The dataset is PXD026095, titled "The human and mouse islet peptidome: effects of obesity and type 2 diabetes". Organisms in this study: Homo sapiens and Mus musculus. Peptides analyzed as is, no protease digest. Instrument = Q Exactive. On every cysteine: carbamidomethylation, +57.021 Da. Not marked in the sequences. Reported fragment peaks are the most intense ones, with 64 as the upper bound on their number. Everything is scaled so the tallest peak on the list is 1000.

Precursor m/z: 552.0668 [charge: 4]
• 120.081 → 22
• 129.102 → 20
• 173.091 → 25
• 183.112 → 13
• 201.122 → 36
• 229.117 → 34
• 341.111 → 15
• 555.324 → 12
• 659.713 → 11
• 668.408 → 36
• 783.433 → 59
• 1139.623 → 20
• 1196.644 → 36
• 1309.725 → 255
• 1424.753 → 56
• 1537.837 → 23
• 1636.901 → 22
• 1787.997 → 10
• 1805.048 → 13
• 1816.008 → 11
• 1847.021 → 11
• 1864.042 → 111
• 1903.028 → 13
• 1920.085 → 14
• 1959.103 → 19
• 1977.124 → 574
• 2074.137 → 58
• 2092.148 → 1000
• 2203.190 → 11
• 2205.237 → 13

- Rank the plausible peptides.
  IDLARVLDLGPITRRGAQSPG [0.99]

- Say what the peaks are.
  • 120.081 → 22 ?
• 129.102 → 20 ?
• 173.091 → 25 y2
• 183.112 → 13 ?
• 201.122 → 36 a2
• 229.117 → 34 b2
• 341.111 → 15 ?
• 555.324 → 12 ?
• 659.713 → 11 y19³⁺
• 668.408 → 36 b6
• 783.433 → 59 ?
• 1139.623 → 20 y11
• 1196.644 → 36 y12
• 1309.725 → 255 y13
• 1424.753 → 56 y14
• 1537.837 → 23 y15
• 1636.901 → 22 y16
• 1787.997 → 10 ?
• 1805.048 → 13 ?
• 1816.008 → 11 ?
• 1847.021 → 11 y18-NH3
• 1864.042 → 111 y18
• 1903.028 → 13 ?
• 1920.085 → 14 ?
• 1959.103 → 19 y19-H2O
• 1977.124 → 574 y19
• 2074.137 → 58 y20-H2O
• 2092.148 → 1000 y20
• 2203.190 → 11 ?
• 2205.237 → 13 parent

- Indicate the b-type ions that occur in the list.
  b2 and b6.

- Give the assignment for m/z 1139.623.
  Assignment for m/z 1139.623: y11, i.e. the last 11 residues (PITRRGAQSPG), charge 1+.